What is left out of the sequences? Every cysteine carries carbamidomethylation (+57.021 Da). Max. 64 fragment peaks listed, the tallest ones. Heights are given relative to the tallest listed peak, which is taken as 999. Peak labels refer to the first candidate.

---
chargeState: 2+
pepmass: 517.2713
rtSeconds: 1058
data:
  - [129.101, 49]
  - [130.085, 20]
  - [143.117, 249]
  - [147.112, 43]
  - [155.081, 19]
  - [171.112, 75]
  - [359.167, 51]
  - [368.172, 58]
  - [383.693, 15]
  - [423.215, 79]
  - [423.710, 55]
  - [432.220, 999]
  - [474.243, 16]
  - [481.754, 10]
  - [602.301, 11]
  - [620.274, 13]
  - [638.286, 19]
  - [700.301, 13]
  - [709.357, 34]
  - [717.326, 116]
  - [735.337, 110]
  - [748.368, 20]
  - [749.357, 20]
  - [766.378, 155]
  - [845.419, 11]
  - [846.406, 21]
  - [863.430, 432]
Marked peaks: 129.101 [y1-H2O+], 130.085 [y1-NH3+], 143.117 [a2+], 147.112 [y1+], 155.081 [internal-PG], 171.112 [b2+], 383.693 [y6++], 423.215 [y7-H2O++], 423.710 [y7-NH3++], 432.220 [y7++], 474.243 [internal-PGYR], 481.754 [y8++], 602.301 [internal-PGYRQ], 709.357 [y5+], 717.326 [internal-PGYRQD], 748.368 [y6-H2O+], 749.357 [y6-NH3+], 766.378 [y6+], 845.419 [y7-H2O+], 846.406 [y7-NH3+], 863.430 [y7+]
Suggested sequence: AVPGYRQDK
Conf.: secure
Mods: none
Calculated mass: 1032.5352 Da
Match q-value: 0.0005
Measured neutral mass: 1032.528 Da
Residues whose order the peaks leave open: Y5-D8

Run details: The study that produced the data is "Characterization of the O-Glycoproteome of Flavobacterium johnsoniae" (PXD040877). The sample was taken from Flavobacterium johnsoniae UW101. Digestion enzyme: trypsin. Mass spectrometer: Orbitrap Fusion Lumos.